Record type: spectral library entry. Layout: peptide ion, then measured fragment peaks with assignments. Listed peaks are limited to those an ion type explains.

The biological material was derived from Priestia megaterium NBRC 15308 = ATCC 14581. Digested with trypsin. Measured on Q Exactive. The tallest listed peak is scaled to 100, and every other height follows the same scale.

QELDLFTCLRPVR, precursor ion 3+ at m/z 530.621
112.087:4 imm. R-NH3
120.081:35 imm. F
157.108:3 y1-H2O
158.092:4 y1-NH3
169.133:3 int(PV-CO)
175.119:42 y1
197.128:5 int(PV)
201.123:17 int(LD-CO)
221.128:4 int(FT-CO)
229.118:18 int(LD)
230.113:5 a2
233.165:10 int(LF-CO)
240.098:26 b2-H2O
241.081:8 b2-NH3
249.123:3 int(FT)
261.159:4 int(LF)
353.182:7 b3-H2O
354.167:5 b3-NH3
354.214:5 y3-NH3
371.239:20 y3
468.208:14 b4-H2O
469.197:6 b4-NH3
474.251:3 int(TCLR)
510.317:5 y4-NH3
581.294:9 b5-H2O
623.398:7 y5-NH3
640.426:5 y5
726.407:19 y6-NH3
743.427:6 y6
827.454:23 y7-NH3
844.481:20 y7
974.525:13 y8-NH3
991.550:53 y8
1104.634:100 y9
1201.641:8 y10-H2O
1219.660:48 y10
1314.734:3 y11-H2O
1332.745:32 y11
Assignment confidence: secure